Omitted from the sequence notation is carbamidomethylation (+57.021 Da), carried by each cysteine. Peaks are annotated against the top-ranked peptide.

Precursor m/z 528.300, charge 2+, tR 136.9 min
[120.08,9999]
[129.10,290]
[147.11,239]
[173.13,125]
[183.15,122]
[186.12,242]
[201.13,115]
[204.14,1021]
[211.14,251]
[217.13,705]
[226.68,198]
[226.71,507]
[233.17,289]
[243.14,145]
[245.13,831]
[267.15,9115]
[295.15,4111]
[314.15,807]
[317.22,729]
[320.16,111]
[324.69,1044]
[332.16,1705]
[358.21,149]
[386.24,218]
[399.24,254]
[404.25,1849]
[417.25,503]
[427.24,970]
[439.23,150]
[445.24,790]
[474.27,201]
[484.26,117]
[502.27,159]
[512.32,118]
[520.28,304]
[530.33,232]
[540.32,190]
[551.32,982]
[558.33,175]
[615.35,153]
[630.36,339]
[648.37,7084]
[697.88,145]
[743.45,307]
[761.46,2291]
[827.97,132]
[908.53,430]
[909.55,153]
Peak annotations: 120.08 immonium F, 267.15 a(2), 648.37 y(6), 295.15 b(2), 761.46 y(7), 404.25 y(4), 332.16 internal PFS, 324.69 y(6)^2, 204.14 y(2), 551.32 y(5), 245.13 internal PF, 314.15 internal PFS-18, 445.24 internal LPFS, 317.22 y(3), 217.13 internal PF-28, 908.53 y(8), 630.36 y(6)-18, 743.45 y(7)-18, 129.10 y(1)-18, 211.14 internal LP, 186.12 y(2)-18, 147.11 y(1), 386.24 y(4)-18, 502.27 internal PFSLG, 358.21 internal FLP, 173.13 internal SL-28, 183.15 internal LP-28, 201.13 internal SL
Sequence: FFLPFSLGK
Probability: 99%
Modifications: none | Elemental formula: C55H78N10O11 | Bonds covered: 8 of 8 | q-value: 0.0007 | Protein: X-ray repair cross-complementing protein 5 (XRCC5, P13010) | Protein positions: 163-171 | Organism: Homo sapiens | Cleavage: one end was not made by the enzyme

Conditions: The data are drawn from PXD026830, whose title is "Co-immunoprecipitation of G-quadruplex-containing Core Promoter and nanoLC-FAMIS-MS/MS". Source species: Homo sapiens. Digestion of the proteins employed trypsin. For these measurements the instrument was Orbitrap Exploris 480 and fragmentation was done by HCD.